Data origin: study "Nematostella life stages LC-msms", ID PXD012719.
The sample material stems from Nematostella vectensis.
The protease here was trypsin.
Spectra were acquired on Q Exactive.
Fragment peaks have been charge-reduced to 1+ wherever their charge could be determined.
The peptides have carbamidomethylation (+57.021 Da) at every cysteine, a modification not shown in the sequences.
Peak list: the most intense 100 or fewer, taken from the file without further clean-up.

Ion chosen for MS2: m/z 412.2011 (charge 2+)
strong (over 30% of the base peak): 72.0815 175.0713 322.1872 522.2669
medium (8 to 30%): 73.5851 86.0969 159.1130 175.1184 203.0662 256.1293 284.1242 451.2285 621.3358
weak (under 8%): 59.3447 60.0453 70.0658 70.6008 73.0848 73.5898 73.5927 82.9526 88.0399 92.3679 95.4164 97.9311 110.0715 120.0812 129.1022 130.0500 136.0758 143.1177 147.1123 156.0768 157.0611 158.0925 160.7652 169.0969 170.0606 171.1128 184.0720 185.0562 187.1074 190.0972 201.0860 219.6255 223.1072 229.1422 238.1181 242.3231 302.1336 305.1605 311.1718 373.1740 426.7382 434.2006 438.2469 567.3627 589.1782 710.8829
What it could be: {"DSVAEFR": "98%"}
PTMs: none; Mass error: +0.6 ppm; Matched intensity: 79%; Bond coverage: 5 of 6; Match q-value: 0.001; Source protein: Uncharacterized protein (NEMVEDRAFT_v1g245153, A7SGM0); Species: Nematostella vectensis; Precursor neutral mass: 822.388 Da; Order taken from the database: D1-S2
What each peak is:
m/z 175.1184: y1
m/z 322.1872: y2
m/z 451.2285: y3
m/z 522.2669: y4
m/z 621.3358: y5
m/z 311.1718: y5^2
m/z 203.0662: b2
m/z 302.1336: b3
m/z 373.1740: b4
m/z 158.0925: y1-17
m/z 305.1605: y2-17
m/z 434.2006: y3-17
m/z 185.0562: b2-18
m/z 284.1242: b3-18
m/z 88.0399: a1
m/z 175.0713: a2
m/z 143.1177: internal VA-28
m/z 159.1130: internal SV-28
m/z 169.0969: internal SV-18
m/z 171.1128: internal VA
m/z 187.1074: internal SV
m/z 201.0860: internal AE
m/z 60.0453: Imm-S
m/z 72.0815: Imm-V
m/z 120.0812: Imm-F
m/z 73.0848: Imm-V isotope